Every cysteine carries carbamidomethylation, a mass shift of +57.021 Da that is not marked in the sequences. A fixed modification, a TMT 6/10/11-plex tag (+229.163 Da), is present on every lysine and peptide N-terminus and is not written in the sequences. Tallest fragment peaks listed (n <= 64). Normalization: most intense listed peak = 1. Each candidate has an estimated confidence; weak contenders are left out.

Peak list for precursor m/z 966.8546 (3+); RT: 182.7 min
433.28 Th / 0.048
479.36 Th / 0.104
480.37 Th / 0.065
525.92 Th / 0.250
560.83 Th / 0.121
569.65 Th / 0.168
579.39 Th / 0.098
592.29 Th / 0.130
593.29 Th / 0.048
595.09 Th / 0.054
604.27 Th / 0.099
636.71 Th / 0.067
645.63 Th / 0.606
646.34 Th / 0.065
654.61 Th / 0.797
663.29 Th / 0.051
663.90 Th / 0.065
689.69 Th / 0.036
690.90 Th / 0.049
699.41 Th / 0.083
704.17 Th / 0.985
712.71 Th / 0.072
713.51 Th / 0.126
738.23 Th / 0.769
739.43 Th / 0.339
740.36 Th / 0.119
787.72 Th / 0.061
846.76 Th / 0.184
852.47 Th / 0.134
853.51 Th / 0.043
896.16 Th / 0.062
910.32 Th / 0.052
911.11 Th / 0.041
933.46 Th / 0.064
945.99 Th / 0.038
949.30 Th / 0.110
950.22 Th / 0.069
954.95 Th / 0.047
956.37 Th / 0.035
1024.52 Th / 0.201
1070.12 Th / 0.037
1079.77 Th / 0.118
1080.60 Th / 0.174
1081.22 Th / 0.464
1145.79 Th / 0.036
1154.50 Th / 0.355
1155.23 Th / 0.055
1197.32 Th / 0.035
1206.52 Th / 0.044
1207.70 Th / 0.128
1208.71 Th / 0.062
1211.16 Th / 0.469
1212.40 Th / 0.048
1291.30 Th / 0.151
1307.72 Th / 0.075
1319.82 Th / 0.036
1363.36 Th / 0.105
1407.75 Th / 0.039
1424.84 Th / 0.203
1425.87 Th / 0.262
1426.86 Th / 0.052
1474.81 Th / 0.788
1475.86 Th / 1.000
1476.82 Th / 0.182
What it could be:
* HLVTGQNASSTVPAVQNLLFLCGSR | secure, 99%
Mass error: +1.2 ppm
Intensity explained: 54%
Bonds covered: 14 of 24
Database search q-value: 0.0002
Protein: Glutamine amidotransferase-like class 1 domain-containing protein 1 (GATD1, Q8NB37)
Location: 195-219
Protein's organism: Homo sapiens
Fragment ions: 479.36 (y(4)) | 592.29 (y(5)) | 739.43 (y(6)) | 852.47 (y(7)) | 1079.77 (y(9)) | 1207.70 (y(10)) | 689.69 (y(12)^2+) | 1474.81 (y(13)) | 738.23 (y(13)^2+) | 787.72 (y(14)^2+) | 480.37 (b(2)) | 579.39 (b(3)) | 433.28 (b(6)^2+) | 525.92 (b(8)^2+) | 569.65 (b(9)^2+) | 1424.84 (b(12)) | 846.76 (b(15)^2+) | 1024.52 (b(18)^2+) | 1080.60 (b(19)^2+) | 1154.50 (b(20)^2+) | 1211.16 (b(21)^2+) | 1307.72 (b(11)-H2O) | 1407.75 (b(12)-NH3) | 704.17 (b(12)-H2O^2+) | 593.29 (y(5) iso1) | 740.36 (y(6) iso1) | 853.51 (y(7) iso1) | 1208.71 (y(10) iso1)

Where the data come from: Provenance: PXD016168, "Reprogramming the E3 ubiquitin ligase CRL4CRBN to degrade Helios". Sample origin: Homo sapiens. The sample: run type: fraction series; strain: Jurkat; material: cells; health: T-cell acute lymphoblastic leukemia cell line; time: 4 hours; tmt channels: vehicle (DMSO) x3, ALV1 1 µM, ALV2 1 µM; fraction: 20. The digestion used trypsin. Instrument and fragmentation method: Orbitrap Fusion Lumos, CID. The fragment scans are low resolution (about ±0.5 m/z).